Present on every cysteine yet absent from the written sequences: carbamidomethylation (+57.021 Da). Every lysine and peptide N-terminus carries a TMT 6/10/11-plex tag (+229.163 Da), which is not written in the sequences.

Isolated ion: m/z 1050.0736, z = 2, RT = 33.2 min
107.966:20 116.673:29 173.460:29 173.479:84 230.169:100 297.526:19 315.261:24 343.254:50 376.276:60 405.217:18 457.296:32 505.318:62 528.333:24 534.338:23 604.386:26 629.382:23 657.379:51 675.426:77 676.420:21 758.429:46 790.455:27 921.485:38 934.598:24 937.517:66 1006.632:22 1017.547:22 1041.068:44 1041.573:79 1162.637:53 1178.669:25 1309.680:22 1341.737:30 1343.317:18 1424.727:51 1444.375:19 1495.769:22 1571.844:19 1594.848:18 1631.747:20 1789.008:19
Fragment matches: [(230.169, "whole tag"), (315.261, "a1"), (343.254, "b1"), (376.276, "y1"), (405.217, "int. YQL"), (457.296, "b2"), (505.318, "y2"), (528.333, "b3"), (604.386, "y3"), (629.382, "a4"), (657.379, "b4"), (675.426, "y4"), (758.429, "b5"), (790.455, "y5"), (921.485, "b6"), (937.517, "y6"), (1041.068, "p-18^2"), (1041.573, "p-17^2"), (1162.637, "b8"), (1178.669, "y8"), (1309.680, "b9"), (1341.737, "y9"), (1424.727, "b10"), (1495.769, "b11"), (1571.844, "y11"), (1594.848, "b12")]
Peptide: LNAETYQLFDAVEK
Match probability: 0.99
Molecular formula: C90[13C]8H153N19[15N]2O29 | Intensity explained: 75% | Bonds covered: 12 of 13 | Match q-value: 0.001 | Protein: Uncharacterized protein (CHLRE_12g517150v5, A8J6A7) | Protein's organism: Chlamydomonas reinhardtii | Observed mass: 2098.133 Da | Stretches of unproven order: Q7-L8

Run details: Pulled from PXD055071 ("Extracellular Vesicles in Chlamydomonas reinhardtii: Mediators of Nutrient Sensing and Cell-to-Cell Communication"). Species: Chlamydomonas reinhardtii. Sample conditions: material: extracellular vesicles from culture medium. Protease: trypsin. Instrument: Orbitrap Fusion (fragmentation by HCD).